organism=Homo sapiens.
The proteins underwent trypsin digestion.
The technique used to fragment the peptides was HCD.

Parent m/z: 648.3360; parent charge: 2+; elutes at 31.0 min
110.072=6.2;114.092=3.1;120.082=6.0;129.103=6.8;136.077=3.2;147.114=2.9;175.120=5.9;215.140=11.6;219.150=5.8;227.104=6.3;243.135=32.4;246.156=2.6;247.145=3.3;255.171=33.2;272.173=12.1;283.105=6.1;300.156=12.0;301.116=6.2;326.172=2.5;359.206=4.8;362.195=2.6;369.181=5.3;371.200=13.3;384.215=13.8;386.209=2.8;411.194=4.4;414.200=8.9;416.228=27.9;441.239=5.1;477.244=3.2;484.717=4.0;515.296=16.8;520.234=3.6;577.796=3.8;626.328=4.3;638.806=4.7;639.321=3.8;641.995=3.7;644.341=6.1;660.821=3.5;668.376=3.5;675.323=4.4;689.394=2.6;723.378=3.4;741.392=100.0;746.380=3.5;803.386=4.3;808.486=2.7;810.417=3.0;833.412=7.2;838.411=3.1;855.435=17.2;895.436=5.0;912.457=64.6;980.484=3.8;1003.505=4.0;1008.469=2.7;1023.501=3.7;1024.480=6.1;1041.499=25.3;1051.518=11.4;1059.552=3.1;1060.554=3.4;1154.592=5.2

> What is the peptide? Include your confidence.
1. (ac)-VLEGNPEVGSPR - 0.99

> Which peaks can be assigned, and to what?
| m/z | ion |
|---|---|
| 114.09 | a(1) |
| 175.12 | y(1) |
| 215.14 | internal LE-CO |
| 227.10 | internal PE |
| 243.14 | internal LE |
| 255.17 | b(2) |
| 272.17 | y(2) |
| 283.11 | internal EGN-H2O |
| 300.16 | internal LEG |
| 301.12 | internal EGN |
| 326.17 | internal PEV |
| 359.21 | y(3) |
| 362.20 | y(7)-H2O^2 |
| 371.20 | y(7)^2 |
| 384.22 | b(3) |
| 414.20 | internal LEGN |
| 416.23 | y(4) |
| 441.24 | b(4) |
| 515.30 | y(5) |
| 577.80 | y(11)^2 |
| 626.33 | y(6)-H2O |
| 644.34 | y(6) |
| 723.38 | y(7)-H2O |
| 741.39 | y(7) |
| 838.41 | y(8)-NH3 |
| 855.44 | y(8) |
| 895.44 | y(9)-NH3 |
| 912.46 | y(9) |
| 1041.50 | y(10) |
| 1154.59 | y(11) |

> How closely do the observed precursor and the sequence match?
m/z calculated: 648.3331. Resulting error: +4.4 ppm.

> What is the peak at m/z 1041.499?
m/z 1041.499, ion y(10), the last 10 residues (EGNPEVGSPR), charge 1+.

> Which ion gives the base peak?
For m/z 741.392, the assignment is y(7): the last 7 residues (PEVGSPR), charge 1+.

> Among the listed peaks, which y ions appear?
y1, y2, y3, y4, y5, y6, y7, y8, y9, y10 and y11.